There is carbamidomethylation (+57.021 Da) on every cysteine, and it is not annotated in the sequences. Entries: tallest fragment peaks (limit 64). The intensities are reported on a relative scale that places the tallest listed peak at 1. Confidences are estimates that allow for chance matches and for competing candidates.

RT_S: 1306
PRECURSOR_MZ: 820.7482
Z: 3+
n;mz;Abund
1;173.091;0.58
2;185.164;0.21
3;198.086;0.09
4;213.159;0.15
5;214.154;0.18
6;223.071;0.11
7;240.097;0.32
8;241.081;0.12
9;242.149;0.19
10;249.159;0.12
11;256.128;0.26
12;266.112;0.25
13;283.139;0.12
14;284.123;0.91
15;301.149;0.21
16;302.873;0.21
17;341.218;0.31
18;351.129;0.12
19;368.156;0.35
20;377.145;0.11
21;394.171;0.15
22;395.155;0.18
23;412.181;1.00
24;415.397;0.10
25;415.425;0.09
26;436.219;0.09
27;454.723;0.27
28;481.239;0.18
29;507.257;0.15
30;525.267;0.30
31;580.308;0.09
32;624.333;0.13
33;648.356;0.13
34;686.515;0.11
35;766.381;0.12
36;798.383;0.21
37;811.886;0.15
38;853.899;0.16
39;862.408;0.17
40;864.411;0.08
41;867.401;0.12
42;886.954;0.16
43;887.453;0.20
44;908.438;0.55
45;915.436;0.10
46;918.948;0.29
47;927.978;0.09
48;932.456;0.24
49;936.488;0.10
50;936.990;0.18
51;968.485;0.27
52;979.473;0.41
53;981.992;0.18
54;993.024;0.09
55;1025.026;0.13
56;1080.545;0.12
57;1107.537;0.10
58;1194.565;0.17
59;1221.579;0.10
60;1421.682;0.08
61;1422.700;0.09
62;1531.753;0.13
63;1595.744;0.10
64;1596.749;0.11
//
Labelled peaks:
- 185.164: int(IV-CO)
- 213.159: int(IV)
- 214.154: int(QI-CO)
- 242.149: int(QI)
- 256.128: a2
- 266.112: b2-H2O
- 284.123: b2
- 341.218: int(QIV)
- 394.171: b3-H2O
- 395.155: b3-NH3
- 412.181: b3
- 507.257: y4
- 525.267: b4
- 624.333: b5
- 766.381: y15-CH4SO^2+
- 798.383: y15^2+
- 853.899: y16-NH3^2+
- 862.408: y16^2+
- 864.411: y7
- 886.954: y17-CH4SO^2+
- 887.453: y17-CH4SO^2+ M+1
- 915.436: y8-CH4SO
- 918.948: y17^2+
- 936.488: y18-CH4SO^2+
- 936.990: y18-CH4SO^2+ M+1
- 968.485: y18^2+
- 993.024: y19-CH4SO^2+
- 1025.026: y19^2+
- 1080.545: y20-NH3^2+
- 1107.537: y9
- 1194.565: y10
- 1421.682: y13
- 1531.753: y15-CH4SO
- 1595.744: y15
- 1596.749: y15 M+1
Putative peptide: [+26.0157]-EQQIVIQSSGGLSKDDIENM[+15.9949]VK 0.90
Modifications: an acetaldehyde adduct on the N-terminus and oxidation on M20
Calculated monoisotopic mass: 2459.2214 Da
Error: +0.6 ppm
Share of listed intensity explained: 58%
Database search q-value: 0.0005
Order taken from the database: E1-Q2, G10-L12, K14-D15, D16-E18, N19-K22

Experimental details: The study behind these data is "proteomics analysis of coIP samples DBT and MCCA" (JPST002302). The specimen is from Mus musculus. Recorded for this sample: treatment: anti-MCCA antibody pull-down. Proteins were digested with trypsin. The mass spectrometer used was Q Exactive, with HCD as the fragmentation method.